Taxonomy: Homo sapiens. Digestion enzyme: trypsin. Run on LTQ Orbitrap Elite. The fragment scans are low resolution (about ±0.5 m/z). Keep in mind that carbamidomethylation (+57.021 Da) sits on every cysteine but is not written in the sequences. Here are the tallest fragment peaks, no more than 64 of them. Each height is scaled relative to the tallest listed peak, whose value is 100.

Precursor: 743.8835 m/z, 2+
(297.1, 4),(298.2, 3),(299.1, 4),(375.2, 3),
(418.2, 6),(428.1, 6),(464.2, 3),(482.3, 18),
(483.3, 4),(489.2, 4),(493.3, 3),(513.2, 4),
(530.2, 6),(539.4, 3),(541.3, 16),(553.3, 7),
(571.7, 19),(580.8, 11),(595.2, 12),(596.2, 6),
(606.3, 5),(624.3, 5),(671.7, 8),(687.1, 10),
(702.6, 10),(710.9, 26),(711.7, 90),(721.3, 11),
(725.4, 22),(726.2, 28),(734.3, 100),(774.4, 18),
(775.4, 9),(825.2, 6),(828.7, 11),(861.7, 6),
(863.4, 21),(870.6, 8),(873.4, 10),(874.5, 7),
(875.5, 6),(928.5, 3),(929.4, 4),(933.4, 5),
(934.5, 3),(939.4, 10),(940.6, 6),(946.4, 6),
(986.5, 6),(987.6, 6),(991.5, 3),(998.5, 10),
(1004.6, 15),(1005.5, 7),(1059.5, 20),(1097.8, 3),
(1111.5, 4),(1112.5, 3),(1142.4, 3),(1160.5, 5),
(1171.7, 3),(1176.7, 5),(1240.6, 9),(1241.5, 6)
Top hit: K(+4.03)IEFPM(+15.99)PNEEAR(+6.02) (moderate)
Peak identities:
(297.1, 4) none,(298.2, 3) none,(299.1, 4) none,(375.2, 3) b3,
(418.2, 6) none,(428.1, 6) none,(464.2, 3) none,(482.3, 18) none,
(483.3, 4) none,(489.2, 4) none,(493.3, 3) y4-NH3,(513.2, 4) none,
(530.2, 6) none,(539.4, 3) none,(541.3, 16) none,(553.3, 7) none,
(571.7, 19) none,(580.8, 11) none,(595.2, 12) none,(596.2, 6) none,
(606.3, 5) y5-H2O,(624.3, 5) y5,(671.7, 8) none,(687.1, 10) none,
(702.6, 10) none,(710.9, 26) none,(711.7, 90) none,(721.3, 11) y6,
(725.4, 22) none,(726.2, 28) none,(734.3, 100) none,(774.4, 18) none,
(775.4, 9) none,(825.2, 6) none,(828.7, 11) none,(861.7, 6) none,
(863.4, 21) b7,(870.6, 8) none,(873.4, 10) none,(874.5, 7) none,
(875.5, 6) none,(928.5, 3) none,(929.4, 4) none,(933.4, 5) none,
(934.5, 3) none,(939.4, 10) none,(940.6, 6) none,(946.4, 6) none,
(986.5, 6) none,(987.6, 6) none,(991.5, 3) none,(998.5, 10) none,
(1004.6, 15) none,(1005.5, 7) none,(1059.5, 20) none,(1097.8, 3) none,
(1111.5, 4) none,(1112.5, 3) none,(1142.4, 3) none,(1160.5, 5) none,
(1171.7, 3) none,(1176.7, 5) none,(1240.6, 9) none,(1241.5, 6) none